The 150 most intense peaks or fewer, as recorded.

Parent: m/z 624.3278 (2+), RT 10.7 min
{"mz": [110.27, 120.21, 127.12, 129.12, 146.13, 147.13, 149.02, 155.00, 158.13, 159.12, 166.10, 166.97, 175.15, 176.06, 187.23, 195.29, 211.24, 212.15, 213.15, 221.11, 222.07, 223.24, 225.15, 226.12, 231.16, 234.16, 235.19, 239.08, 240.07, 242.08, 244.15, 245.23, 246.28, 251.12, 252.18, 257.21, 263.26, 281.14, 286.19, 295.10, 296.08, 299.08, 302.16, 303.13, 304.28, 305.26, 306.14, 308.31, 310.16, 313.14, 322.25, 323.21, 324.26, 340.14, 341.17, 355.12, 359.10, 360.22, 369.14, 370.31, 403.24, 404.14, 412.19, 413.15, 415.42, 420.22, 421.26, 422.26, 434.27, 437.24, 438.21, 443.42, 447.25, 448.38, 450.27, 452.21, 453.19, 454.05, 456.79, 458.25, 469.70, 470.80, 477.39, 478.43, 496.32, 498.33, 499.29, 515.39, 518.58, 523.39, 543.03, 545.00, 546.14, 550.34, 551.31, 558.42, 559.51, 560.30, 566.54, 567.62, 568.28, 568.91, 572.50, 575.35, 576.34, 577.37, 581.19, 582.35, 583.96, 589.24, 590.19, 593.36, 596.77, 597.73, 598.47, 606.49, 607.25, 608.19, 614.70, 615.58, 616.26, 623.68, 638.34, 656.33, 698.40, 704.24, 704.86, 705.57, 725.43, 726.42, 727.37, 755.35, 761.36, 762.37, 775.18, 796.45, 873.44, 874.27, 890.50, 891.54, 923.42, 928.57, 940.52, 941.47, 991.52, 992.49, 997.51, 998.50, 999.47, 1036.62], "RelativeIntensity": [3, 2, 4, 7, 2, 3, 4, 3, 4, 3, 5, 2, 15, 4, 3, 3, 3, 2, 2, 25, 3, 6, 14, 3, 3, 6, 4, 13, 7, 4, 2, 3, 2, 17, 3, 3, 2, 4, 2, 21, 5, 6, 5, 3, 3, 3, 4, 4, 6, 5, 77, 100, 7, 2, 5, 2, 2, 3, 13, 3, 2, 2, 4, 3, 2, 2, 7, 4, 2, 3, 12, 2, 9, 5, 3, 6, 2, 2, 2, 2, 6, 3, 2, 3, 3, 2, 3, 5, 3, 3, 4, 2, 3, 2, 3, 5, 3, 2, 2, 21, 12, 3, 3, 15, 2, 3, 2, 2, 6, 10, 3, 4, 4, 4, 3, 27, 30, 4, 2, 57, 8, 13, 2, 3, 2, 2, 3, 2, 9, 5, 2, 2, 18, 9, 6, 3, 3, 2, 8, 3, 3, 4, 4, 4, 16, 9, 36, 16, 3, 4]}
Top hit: LHGGSAPLPQDR [almost certain, 99%]
PTMs: none; Precursor mass error: -0.6 ppm; Explained intensity: 18%; Protein's organism: Homo sapiens; Residues the ladder does not order: G3-S5, P7-L8, P9-D11
Assignments:
175.15: y1
251.12: b2
434.27: b5-18
452.21: b5
453.19: b5+i
515.39: y4
568.28: y11^2
615.58: prec-18^2
725.43: y6
726.42: y6+i
796.45: y7
997.51: y10
998.50: y10+i

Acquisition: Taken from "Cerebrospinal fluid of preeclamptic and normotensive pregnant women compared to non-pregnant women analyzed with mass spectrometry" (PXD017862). The sample was prepared from Homo sapiens. Experimental condition: material: cerebrospinal fluid; clinical group: preeclampsia. The digestion used trypsin. The spectra were recorded on Orbitrap Fusion Lumos. Low-resolution MS/MS; allow 0.5 m/z on fragment masses.